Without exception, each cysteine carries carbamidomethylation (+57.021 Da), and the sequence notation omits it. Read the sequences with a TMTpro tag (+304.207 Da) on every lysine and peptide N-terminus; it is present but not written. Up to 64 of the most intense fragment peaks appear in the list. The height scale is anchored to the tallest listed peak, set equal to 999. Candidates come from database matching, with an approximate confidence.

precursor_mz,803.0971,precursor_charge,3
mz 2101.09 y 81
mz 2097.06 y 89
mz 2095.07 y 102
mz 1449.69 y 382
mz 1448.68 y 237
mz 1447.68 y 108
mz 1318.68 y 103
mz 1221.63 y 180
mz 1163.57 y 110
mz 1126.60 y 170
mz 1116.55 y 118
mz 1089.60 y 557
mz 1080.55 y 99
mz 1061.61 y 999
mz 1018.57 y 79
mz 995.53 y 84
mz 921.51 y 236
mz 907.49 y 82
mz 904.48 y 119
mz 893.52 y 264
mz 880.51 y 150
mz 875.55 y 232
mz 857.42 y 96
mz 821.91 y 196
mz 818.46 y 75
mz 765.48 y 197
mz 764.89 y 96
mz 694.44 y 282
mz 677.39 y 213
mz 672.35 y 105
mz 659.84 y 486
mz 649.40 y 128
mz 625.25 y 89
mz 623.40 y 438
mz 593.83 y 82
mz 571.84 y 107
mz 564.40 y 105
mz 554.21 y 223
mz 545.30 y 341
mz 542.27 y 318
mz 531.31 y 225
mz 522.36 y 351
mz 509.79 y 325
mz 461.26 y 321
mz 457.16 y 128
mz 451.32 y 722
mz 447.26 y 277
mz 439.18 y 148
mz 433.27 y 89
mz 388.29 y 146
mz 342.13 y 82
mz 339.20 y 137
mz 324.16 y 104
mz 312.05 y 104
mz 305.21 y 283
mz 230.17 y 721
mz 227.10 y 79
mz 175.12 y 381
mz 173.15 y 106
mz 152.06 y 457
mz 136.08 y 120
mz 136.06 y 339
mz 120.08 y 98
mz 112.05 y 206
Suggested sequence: RSEPFPAPPEDDAATAK - 0.99
Modified residues: only the fixed ones
Elemental formula: C94[13C]14H169N23[15N]4O34
Bond coverage: 12 of 16
Protein match: Katanin p80 WD40 repeat-containing subunit B1 (KATNB1, Q9BVA0)
Protein's organism: Homo sapiens
Precursor neutral mass: 2406.269 Da
Fragment assignments: F immonium at 120.08, int(EP) at 227.10, whole tag at 305.21, int(PPE) at 324.16, b3 2+ at 339.20, int(PED) at 342.13, int(PPED) at 439.18, y1 at 451.32, int(PEDD) at 457.16, b5 2+ at 461.26, b6 2+ at 509.79, y2 at 522.36, b7 2+ at 545.30, int(PPEDD) at 554.21, b8 2+ at 593.83, y3 at 623.40, int(PPEDDA) at 625.25, a3 at 649.40, y10 2+ at 659.84, b3 at 677.39, y4 at 694.44, y5 at 765.48, b12 2+ at 821.91, b13 2+ at 857.42, y6 at 880.51, a5 at 893.52, b5-NH3 at 904.48, b5 at 921.51, y7 at 995.53, b6 at 1018.57, a7 at 1061.61, b7 at 1089.60, y9 at 1221.63, y10 at 1318.68

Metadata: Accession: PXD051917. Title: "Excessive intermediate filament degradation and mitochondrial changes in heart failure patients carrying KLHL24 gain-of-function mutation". The sample under study is from Homo sapiens. Cleaved with trypsin. Run on Orbitrap Exploris 480, fragmented with HCD.